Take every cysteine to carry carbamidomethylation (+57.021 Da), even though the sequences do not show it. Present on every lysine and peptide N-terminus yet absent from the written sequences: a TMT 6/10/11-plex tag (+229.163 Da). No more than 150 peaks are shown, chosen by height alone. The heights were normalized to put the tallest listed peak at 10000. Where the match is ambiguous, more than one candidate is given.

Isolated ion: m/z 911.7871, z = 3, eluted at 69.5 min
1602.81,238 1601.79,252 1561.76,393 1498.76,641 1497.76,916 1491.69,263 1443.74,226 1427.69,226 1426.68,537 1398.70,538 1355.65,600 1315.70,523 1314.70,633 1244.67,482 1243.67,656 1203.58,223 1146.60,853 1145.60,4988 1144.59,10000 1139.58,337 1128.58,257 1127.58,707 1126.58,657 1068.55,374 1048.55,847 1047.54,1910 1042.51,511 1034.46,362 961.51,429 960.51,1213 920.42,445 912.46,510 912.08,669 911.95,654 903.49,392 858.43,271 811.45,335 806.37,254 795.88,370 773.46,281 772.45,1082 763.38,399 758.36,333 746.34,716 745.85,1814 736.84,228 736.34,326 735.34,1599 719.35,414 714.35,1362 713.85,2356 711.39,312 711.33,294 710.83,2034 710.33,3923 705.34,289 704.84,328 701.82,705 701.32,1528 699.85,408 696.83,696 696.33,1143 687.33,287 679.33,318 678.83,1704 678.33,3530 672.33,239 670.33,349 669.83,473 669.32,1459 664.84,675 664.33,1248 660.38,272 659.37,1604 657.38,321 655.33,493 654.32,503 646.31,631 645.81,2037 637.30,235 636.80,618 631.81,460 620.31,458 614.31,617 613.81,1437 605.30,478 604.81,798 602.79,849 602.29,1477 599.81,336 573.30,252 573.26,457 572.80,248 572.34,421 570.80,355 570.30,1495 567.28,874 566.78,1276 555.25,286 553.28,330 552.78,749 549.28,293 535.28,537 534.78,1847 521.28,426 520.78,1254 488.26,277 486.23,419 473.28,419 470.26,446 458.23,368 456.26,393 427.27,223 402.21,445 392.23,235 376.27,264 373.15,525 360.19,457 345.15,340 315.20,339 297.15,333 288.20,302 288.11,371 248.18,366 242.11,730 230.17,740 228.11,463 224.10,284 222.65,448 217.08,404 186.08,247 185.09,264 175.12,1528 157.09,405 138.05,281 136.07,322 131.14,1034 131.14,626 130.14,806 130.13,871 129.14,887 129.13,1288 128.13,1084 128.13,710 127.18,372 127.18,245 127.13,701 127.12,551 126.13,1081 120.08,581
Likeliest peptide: ARAEAM[Oxidation]QEASEAVPSGMLSVLGQR
Confidence: 99%
Modifications: oxidation on M6
Chemical formula: C110[13C]4H194N33[15N]O39S2
Theoretical neutral mass: 2732.3788 Da
Explained intensity: 59%
Cleavages seen: 16 of 23
Protein's organism: Mus musculus
Residues whose order the peaks leave open: A1-E4, A5-E8, G22-Q23
Marked peaks: 175.12 y1; 360.19 y3; 473.28 y4; 572.34 y5; 659.37 y6; 772.45 y7; 903.49 y8; 960.51 y9; 1047.54 y10; 1144.59 y11; 572.80 y11++; 1243.67 y12; 1314.70 y13; 1443.74 y14; 1601.79 y16; 657.38 b4; 566.78 b8++; 1203.58 b9; 602.29 b9++; 645.81 b10++; 710.33 b11++; 745.85 b12++; 1126.58 y11-H2O; 1127.58 y11-NH3; 711.39 b5-NH3; 811.45 b6-CH4SO; 1068.55 b8-CH4SO; 1139.58 b9-CH4SO; 636.80 b10-H2O++; 1355.65 b11-CH4SO; 701.32 b11-H2O++; 1426.68 b12-CH4SO; 157.09 internal PS-CO; 185.09 internal PS; 186.08 internal GQ; 217.08 internal SE; 224.10 internal PSG-H2O; 242.11 internal PSG; 288.11 internal EAS; 373.15 internal PSGM; 486.23 internal PSGML; 573.26 internal PSGMLS; 230.17 intact tag; 126.13 reporter; 127.12 reporter; 127.13 reporter; 128.13 reporter; 128.13 reporter; 129.13 reporter; 129.14 reporter; 130.13 reporter; 130.14 reporter; 131.14 reporter; 131.14 reporter; 567.28 b8++ 13C; 573.30 y11++ 13C; 602.79 b9++ 13C; 637.30 b10-H2O++ 13C; 646.31 b10++ 13C; 660.38 y6 13C; 701.82 b11-H2O++ 13C; 710.83 b11++ 13C; 711.33 b11++ 13C2; 746.34 b12++ 13C; 773.46 y7 13C; 961.51 y9 13C; 1048.55 y10 13C; 1128.58 y11-NH3 13C; 1145.60 y11 13C; 1146.60 y11 13C2; 1244.67 y12 13C; 1315.70 y13 13C; 1427.69 b12-CH4SO 13C; 1602.81 y16 13C

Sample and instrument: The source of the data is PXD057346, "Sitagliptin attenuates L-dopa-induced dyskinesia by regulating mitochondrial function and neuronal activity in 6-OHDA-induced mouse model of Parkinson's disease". The sample was sourced from Mus musculus. Sample details: run type: fraction series; material: striatum; mixed conditions: vehicle + L-dopa and sitagliptin + L-dopa; fraction: fraction 03. The protease used was trypsin. The measurements used Orbitrap Exploris 240 as the mass spectrometer and HCD for fragmentation.